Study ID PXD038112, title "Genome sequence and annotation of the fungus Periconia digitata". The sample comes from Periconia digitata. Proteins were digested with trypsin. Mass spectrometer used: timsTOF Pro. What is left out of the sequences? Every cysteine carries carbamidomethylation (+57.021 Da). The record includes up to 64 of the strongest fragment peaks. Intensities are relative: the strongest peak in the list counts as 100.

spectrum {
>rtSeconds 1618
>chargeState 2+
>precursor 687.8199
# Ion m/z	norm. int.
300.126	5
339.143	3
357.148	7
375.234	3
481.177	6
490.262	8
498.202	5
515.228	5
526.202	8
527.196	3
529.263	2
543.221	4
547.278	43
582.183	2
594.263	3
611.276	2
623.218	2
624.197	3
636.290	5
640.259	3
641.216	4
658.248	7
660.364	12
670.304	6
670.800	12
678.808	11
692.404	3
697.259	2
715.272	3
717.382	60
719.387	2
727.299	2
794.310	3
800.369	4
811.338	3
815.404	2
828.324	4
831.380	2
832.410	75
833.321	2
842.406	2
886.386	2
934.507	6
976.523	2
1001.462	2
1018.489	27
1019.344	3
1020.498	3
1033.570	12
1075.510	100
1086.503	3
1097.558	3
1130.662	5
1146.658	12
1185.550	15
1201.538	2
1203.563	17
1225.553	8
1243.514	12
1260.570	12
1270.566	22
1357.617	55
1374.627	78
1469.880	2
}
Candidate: NGQGWDGLGDSIR
Certainty: secure
Formula: C57H87N19O21 | Theoretical neutral mass: 1373.6324 Da | Protein: NAD-dependent epimerase/dehydratase domain-containing protein (PDIGIT_LOCUS13286, A0A9W4XW06)
Peaks accounted for: 375.234 is y3, 490.262 is y4, 547.278 is y5, 660.364 is y6, 717.382 is y7, 832.410 is y8, 1018.489 is y9, 1075.510 is y10, 1203.563 is y11, 1260.570 is y12, 300.126 is b3, 357.148 is b4, 543.221 is b5, 658.248 is b6, 715.272 is b7, 529.263 is y5-18, 1001.462 is y9-17, 1185.550 is y11-18, 339.143 is b4-18, 526.202 is b5-17, 641.216 is b6-17, 697.259 is b7-18, 811.338 is b8-17, 515.228 is a5, 678.808 is precursor-18^2, 1374.627 is precursor